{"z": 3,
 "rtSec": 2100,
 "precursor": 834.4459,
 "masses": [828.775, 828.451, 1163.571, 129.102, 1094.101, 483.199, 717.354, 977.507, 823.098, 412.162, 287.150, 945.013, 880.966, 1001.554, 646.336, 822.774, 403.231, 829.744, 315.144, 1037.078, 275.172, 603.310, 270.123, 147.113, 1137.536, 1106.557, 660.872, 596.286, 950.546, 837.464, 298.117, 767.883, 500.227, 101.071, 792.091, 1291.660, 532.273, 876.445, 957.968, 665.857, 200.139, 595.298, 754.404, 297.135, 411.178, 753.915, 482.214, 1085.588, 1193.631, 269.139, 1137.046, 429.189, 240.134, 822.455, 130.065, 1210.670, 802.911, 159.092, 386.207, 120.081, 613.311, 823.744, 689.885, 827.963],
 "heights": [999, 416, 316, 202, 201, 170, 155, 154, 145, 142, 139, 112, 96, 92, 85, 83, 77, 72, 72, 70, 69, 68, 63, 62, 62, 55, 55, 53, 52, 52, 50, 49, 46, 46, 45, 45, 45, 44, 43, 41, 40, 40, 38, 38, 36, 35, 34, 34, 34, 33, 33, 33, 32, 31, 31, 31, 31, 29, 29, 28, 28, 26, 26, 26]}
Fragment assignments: 147.113 is y1 +K, 275.172 is y3 +GA, 403.231 is y4 +Q, 532.273 is y5 +E, 603.310 is y6 +A, 717.354 is y7 +N, 977.507 is y9 +FL, 1106.557 is y10 +E, 1163.571 is y11 +G, 1291.660 is y12 +K, 646.336 is y12++, 767.883 is y14++ +NE, 880.966 is y16++ +LL, 945.013 is y17++ +K, 1001.554 is y18++ +L, 1037.078 is y19++ +A, 1094.101 is y20++ +N, 315.144 is b2 +QW, 429.189 is b3 +N, 500.227 is b4 +A, 613.311 is b5 +L, 1210.670 is b10, 129.102 is y1-H2O, 200.139 is y2-H2O, 386.207 is y4-NH3, 1085.588 is y20-NH3++, 297.135 is b2-H2O, 298.117 is b2-NH3, 411.178 is b3-H2O, 412.162 is b3-NH3, 482.214 is b4-H2O, 483.199 is b4-NH3, 595.298 is b5-H2O, 596.286 is b5-NH3, 837.464 is b7-NH3, 950.546 is b8-NH3, 1193.631 is b10-NH3, 660.872 is b11-H2O++, 689.885 is b12-NH3++, 753.915 is b13-H2O++, 754.404 is b13-NH3++, 101.071 is a1, 287.150 is a2, 828.775 is precursor-NH3+++, 120.081 is F immonium, 159.092 is W immonium
Proposed peptides:
#1 QWNALKLLNEKGEFLNAEQGAK, 99%
Formula: C112H177N31O34
Precursor error: +3.4 ppm
Matched intensity: 78%
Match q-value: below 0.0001
Measured neutral mass: 2500.316 Da
Order not fixed by the main ion series: Q1-W2, N9-E10, F14-L15, G20-A21

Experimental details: The study covers Cellulophaga lytica and Pseudosulfitobacter pseudonitzschiae. Sample details: material: cells from agar colonies; medium: RMAR agar (1.2% agar). Digestion enzyme: trypsin. Instrument: Orbitrap Exploris 480 (fragmentation by HCD).